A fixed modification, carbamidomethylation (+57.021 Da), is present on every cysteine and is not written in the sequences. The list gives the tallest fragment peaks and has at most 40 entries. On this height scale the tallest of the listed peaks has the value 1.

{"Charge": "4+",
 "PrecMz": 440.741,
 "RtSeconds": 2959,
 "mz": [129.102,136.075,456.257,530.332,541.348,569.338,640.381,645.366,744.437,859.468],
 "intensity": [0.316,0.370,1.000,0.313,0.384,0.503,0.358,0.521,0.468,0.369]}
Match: VREALANFDVDNLRK
Match confidence: confident, 99%
Competing matches: none
Elemental formula: C76H126N24O24; Calculated monoisotopic mass: 1758.9377 Da; Share of listed intensity explained: 92%; Bonds covered: 7 of 14; Organism: Streptococcus mutans; Measured neutral mass: 1758.935 Da
Fragment ions: y4 (530.332); y5 (645.366); y6 (744.437); y7 (859.468); b4 (456.257); b5 (569.338); b6 (640.381); y1-H2O (129.102); a5 (541.348)

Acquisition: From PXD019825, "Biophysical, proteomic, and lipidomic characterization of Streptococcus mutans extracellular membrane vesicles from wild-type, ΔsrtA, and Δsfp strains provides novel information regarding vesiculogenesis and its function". Organism(s): Streptococcus mutans serotype C. Sample conditions: material: cytoplasmic membrane; medium: Terleckyj defined medium; genotype: sfp deletion. The proteins had been digested by trypsin. MS/MS acquired on Q Exactive HF.